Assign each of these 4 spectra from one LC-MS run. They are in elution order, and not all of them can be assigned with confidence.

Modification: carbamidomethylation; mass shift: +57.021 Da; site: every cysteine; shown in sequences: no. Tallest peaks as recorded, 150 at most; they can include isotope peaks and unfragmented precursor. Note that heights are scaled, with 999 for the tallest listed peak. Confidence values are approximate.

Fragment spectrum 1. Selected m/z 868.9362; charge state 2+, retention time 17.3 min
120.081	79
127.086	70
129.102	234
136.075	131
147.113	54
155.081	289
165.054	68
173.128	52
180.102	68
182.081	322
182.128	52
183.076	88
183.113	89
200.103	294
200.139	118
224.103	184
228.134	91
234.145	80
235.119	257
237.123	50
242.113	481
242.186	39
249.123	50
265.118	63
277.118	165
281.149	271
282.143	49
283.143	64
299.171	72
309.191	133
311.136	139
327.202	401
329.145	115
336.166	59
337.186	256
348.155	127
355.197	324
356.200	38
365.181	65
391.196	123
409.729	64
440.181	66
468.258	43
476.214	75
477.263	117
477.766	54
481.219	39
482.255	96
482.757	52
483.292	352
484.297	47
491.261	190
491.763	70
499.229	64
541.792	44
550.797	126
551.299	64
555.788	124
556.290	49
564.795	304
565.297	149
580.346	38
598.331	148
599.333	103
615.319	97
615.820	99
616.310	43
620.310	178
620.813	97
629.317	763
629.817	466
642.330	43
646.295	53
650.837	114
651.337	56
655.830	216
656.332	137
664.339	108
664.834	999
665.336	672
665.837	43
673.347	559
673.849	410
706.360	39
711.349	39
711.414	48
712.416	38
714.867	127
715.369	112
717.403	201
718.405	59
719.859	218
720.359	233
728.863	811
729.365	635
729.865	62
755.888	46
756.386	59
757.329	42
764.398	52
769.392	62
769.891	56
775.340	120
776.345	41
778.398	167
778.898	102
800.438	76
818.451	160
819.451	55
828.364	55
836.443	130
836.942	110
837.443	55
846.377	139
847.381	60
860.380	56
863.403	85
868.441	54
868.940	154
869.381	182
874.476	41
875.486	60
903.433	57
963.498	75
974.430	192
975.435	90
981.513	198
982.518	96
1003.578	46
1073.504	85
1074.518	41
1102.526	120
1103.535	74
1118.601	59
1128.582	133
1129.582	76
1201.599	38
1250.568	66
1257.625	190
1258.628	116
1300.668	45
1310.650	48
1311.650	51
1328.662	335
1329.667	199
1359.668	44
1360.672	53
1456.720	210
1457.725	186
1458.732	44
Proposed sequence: not identified

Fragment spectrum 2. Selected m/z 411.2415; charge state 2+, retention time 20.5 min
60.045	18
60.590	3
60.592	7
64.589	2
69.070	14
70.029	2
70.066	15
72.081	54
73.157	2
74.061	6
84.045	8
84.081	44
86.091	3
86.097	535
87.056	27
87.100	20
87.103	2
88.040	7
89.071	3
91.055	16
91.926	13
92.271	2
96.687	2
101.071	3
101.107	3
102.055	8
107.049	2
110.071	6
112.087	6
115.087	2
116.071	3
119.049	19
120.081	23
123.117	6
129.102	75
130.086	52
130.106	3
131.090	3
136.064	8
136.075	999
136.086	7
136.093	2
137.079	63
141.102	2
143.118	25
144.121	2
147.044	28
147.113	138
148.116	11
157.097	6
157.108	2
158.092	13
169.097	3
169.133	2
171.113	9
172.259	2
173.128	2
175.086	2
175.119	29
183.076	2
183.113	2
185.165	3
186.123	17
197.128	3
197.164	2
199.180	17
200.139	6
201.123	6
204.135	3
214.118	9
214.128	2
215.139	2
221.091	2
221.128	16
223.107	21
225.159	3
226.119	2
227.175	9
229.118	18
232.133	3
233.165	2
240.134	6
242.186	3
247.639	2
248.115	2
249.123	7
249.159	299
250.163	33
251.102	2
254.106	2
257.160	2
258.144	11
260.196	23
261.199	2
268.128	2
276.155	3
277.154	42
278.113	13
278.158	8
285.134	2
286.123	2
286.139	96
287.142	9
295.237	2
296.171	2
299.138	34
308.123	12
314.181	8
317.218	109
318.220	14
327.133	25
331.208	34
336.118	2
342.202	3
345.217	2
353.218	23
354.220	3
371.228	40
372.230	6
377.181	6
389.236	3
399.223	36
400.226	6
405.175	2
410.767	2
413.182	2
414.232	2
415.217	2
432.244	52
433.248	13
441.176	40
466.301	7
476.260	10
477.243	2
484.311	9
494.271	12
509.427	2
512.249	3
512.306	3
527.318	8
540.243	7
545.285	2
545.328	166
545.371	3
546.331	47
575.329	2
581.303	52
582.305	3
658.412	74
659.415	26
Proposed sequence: YIIDGIK
Probability correct: 0.30
Alternative assignments: YIIDGLK (0.30); YILDGIK (0.30)
Leucine and isoleucine cannot be told apart here.
Annotated peaks (first sequence):
* 84.081 = imm(K-NH3)
* 86.097 = imm(L/I)
* 87.100 = imm(L/I) isotope
* 88.040 = imm(D)
* 101.107 = imm(K)
* 129.102 = y1-H2O+
* 130.086 = y1-NH3+
* 130.106 = y1-H2O+ isotope
* 131.090 = y1-NH3+ isotope
* 136.075 = imm(Y)
* 137.079 = imm(Y) isotope
* 143.118 = internal GI-CO
* 144.121 = internal GI-CO isotope
* 147.113 = y1+
* 148.116 = y1+ isotope
* 171.113 = internal GI
* 199.180 = internal II-CO
* 201.123 = internal ID-CO
* 227.175 = internal II
* 229.118 = internal ID
* 242.186 = y2-H2O+
* 249.159 = a2+
* 250.163 = a2+ isotope
* 260.196 = y2+
* 261.199 = y2+ isotope
* 277.154 = b2+
* 278.158 = b2+ isotope
* 286.139 = internal IDG
* 287.142 = internal IDG isotope
* 317.218 = y3+
* 318.220 = y3+ isotope
* 342.202 = internal IID
* 399.223 = internal IIDG
* 400.226 = internal IIDG isotope
* 414.232 = y4-H2O+
* 415.217 = y4-NH3+
* 432.244 = y4+
* 433.248 = y4+ isotope
* 527.318 = y5-H2O+
* 545.328 = y5+
* 546.331 = y5+ isotope
* 658.412 = y6+
* 659.415 = y6+ isotope

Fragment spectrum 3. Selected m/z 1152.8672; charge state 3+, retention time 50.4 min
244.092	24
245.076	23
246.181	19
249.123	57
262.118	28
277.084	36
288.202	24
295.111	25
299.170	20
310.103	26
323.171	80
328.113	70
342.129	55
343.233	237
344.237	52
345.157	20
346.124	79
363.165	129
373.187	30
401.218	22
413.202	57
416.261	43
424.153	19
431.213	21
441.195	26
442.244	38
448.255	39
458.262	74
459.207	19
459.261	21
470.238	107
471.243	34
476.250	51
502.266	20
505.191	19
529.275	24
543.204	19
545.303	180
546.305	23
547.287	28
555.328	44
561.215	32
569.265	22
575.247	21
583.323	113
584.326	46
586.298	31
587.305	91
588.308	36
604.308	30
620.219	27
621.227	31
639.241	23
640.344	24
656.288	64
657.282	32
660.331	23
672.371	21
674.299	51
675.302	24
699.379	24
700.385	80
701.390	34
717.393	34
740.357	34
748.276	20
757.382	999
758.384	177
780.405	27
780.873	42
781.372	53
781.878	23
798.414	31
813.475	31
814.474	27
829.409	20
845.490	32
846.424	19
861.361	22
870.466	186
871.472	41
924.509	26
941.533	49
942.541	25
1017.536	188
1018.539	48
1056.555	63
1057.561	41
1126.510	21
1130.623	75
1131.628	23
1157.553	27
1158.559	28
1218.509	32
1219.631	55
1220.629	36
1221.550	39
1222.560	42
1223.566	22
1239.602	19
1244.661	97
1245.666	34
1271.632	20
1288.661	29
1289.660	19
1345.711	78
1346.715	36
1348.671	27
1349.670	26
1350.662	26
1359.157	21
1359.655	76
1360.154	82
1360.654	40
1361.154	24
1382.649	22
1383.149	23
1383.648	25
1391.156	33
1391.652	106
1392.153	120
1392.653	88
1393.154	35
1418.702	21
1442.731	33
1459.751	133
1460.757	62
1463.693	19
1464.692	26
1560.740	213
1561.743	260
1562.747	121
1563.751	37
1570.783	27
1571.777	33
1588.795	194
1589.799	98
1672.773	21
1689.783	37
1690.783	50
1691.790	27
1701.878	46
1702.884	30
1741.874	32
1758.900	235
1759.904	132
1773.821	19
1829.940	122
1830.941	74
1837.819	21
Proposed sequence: unknown

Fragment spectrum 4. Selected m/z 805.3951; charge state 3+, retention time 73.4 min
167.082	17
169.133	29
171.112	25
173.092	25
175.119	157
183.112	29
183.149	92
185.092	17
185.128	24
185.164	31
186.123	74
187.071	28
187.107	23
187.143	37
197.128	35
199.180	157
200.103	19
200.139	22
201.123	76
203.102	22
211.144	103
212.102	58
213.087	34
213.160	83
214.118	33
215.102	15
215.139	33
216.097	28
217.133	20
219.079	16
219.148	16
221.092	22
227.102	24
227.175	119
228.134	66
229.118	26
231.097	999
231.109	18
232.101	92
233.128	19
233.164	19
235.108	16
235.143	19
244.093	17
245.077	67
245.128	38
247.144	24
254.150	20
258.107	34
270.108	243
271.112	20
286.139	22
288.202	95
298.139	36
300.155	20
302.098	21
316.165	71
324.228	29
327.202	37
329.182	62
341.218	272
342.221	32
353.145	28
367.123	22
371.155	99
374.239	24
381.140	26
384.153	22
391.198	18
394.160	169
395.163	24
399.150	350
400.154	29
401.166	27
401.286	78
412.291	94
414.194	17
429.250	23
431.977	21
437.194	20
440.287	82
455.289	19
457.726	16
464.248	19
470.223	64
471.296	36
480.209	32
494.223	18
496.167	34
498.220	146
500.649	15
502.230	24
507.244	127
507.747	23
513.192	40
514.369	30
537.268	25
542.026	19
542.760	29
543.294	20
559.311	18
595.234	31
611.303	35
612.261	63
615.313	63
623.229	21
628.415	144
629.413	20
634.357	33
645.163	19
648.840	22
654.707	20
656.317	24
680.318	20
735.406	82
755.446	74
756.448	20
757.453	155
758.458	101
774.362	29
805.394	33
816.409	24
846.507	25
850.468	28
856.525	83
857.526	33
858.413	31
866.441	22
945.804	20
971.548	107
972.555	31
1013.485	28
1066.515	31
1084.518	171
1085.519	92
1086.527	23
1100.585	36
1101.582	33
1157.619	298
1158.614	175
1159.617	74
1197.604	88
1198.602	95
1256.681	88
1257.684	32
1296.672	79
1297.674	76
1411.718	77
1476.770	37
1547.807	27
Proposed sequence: unknown

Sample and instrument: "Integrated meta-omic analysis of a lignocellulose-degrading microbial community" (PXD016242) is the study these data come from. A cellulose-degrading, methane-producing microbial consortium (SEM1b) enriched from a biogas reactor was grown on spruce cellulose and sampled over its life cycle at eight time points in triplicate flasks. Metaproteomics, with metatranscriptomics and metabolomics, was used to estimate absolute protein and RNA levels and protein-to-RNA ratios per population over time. Sample conditions: organism: SEM1b microbial consortium (Ruminiclostridium thermocellum, Coprothermobacter proteolyticus, Methanothermobacter thermautotrophicus and others); material: cells from culture; medium: spruce cellulose medium; time: 18 h. Protease used: trypsin. Spectra were acquired by HCD fragmentation; the instrument was Q Exactive.